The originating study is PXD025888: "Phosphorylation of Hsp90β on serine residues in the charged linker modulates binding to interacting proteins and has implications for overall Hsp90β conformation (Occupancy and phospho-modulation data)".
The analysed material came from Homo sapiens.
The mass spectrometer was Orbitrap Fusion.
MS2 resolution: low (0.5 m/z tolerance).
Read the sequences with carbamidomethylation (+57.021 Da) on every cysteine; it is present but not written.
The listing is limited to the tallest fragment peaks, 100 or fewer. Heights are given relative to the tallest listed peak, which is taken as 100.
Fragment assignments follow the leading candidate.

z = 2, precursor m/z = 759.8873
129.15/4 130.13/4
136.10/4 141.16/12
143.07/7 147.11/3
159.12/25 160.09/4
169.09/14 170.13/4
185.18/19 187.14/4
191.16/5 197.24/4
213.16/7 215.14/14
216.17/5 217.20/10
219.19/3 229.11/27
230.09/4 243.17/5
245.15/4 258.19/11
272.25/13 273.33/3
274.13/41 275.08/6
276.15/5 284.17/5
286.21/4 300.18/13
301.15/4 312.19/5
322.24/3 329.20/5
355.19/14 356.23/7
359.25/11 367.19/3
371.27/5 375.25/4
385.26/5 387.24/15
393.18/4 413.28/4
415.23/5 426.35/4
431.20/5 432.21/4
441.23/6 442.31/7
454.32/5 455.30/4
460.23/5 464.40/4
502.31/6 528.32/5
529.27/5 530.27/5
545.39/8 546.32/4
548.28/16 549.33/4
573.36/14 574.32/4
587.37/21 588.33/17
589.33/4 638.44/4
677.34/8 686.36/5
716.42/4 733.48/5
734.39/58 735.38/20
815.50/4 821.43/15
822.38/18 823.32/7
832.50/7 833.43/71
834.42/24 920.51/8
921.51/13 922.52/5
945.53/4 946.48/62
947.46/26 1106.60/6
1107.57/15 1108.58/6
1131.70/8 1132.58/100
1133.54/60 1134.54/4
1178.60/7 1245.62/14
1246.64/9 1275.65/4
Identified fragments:
m/z 1132.58: y9
m/z 833.43: y7
m/z 946.48: y8
m/z 1133.54: y9 isotope
m/z 734.39: y6
m/z 274.13: b3
m/z 947.46: y8 isotope
m/z 159.12: W immonium
m/z 834.42: y7 isotope
m/z 735.38: y6 isotope
m/z 185.18: y1
m/z 548.28: y4
m/z 387.24: b4
m/z 573.36: b5
m/z 1245.62: y10
m/z 359.25: a4
m/z 1246.64: y10 isotope
m/z 677.34: y5
m/z 545.39: a5
m/z 143.07: b2
m/z 1106.60: a10
m/z 385.26: y3
m/z 530.27: y4-H2O
m/z 686.36: b6
m/z 716.42: y6-H2O
m/z 136.10: Y immonium
m/z 574.32: b5 isotope
m/z 815.50: y7-H2O
m/z 549.33: y4 isotope
m/z 367.19: y3-H2O
Possible identities: {"AAMIWIVGEYAER(+10.01)": "near certain, 99%"}
Chemical formula: C63[13C]6H105N13[15N]4O19S | Intensity explained: 57% | Bonds covered: 10 of 12 | Neutral mass: 1517.760 Da | Order taken from the database: A11-E12